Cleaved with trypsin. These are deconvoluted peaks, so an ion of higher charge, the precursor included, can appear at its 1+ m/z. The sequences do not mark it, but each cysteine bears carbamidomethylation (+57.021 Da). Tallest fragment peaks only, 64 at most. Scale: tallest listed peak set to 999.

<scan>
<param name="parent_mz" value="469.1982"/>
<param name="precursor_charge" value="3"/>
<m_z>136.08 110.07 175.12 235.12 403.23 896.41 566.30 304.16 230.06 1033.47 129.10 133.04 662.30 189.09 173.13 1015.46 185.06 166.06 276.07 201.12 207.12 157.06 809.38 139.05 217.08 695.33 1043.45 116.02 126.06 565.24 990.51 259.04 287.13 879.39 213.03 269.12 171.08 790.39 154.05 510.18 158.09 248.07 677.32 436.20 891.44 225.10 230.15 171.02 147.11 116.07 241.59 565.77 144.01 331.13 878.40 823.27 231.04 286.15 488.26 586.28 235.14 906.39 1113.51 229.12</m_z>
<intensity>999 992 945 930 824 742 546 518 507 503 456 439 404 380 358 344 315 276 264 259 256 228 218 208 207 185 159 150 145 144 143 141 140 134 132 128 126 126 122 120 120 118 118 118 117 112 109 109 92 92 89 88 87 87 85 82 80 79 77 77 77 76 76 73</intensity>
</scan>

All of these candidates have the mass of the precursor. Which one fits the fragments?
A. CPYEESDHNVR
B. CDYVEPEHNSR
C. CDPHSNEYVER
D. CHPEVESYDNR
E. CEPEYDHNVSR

Result: C, CDPHSNEYVER. Ion types: b and y; matched: 1 for A, 3 for B, 11 for C, 1 for D and 1 for E.

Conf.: secure
Peaks accounted for: 110.07: imm(H), 133.04: a1, 136.08: imm(Y), 158.09: y1-NH3, 175.12: y1, 201.12: VE-CO internal, 207.12: PH-CO internal, 225.10: HS internal, 229.12: VE internal, 235.12: PH internal, 248.07: a2, 276.07: b2, 286.15: y2-H2O, 287.13: y2-NH3, 304.16: y2, 331.13: SNE internal, 403.23: y3, 436.20: PHSN internal, 510.18: b4, 565.24: PHSNE internal, 565.77: y9 2+, 566.30: y4, 677.32: y5-H2O, 695.33: y5, 809.38: y6, 823.27: b7-NH3, 878.40: y7-H2O, 879.39: y7-NH3, 896.41: y7, 1015.46: y8-H2O, 1033.47: y8, 1113.51: y9-NH3